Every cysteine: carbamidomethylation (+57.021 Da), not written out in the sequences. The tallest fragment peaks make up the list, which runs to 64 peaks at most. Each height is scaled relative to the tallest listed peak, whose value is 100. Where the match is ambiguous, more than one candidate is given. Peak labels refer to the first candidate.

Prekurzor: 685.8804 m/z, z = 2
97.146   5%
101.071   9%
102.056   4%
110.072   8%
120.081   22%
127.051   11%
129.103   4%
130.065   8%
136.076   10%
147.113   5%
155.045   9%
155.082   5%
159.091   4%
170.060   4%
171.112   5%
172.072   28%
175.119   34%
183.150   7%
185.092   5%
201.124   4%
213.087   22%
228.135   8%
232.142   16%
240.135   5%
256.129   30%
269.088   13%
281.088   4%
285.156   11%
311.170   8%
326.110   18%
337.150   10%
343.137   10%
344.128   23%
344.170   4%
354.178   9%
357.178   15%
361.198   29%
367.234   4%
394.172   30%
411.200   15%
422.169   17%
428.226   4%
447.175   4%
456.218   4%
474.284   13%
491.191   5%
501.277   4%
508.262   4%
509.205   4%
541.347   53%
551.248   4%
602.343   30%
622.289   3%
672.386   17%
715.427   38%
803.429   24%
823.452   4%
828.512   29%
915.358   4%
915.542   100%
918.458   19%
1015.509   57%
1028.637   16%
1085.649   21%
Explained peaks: 915.542 is y7 | 715.427 is y5 | 175.119 is y1 | 602.343 is y4 | 828.512 is y6 | 361.198 is y2 | 172.072 is b2 | 1085.649 is y9 | 326.110 is b4-NH3 | 474.284 is y3 | 269.088 is b3-NH3 | 285.156 is int NGL | 343.137 is b4 | 101.071 is Q immonium | 155.045 is b2-NH3 | 171.112 is int GL | 456.218 is b5 | 159.091 is W immonium | 201.124 is int LS | 428.226 is a5 | 344.170 is y2-NH3
Peptide matches:
1. GNNGLSLLQLWR: secure, 99%
Modified residues: none; Monoisotopic mass: 1369.7466 Da; Mass error: -0.3 ppm; Matched intensity: 44%; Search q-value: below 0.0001

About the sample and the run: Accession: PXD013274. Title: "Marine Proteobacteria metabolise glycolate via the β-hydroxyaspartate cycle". The sample derives from Paracoccus denitrificans PD1222. Sample conditions: strain: PD1222; material: cells; time: mid-exponential phase; extract: SDS lysate, tryptic peptides (SP3). The digesting enzyme was trypsin. Spectra were acquired on Q Exactive.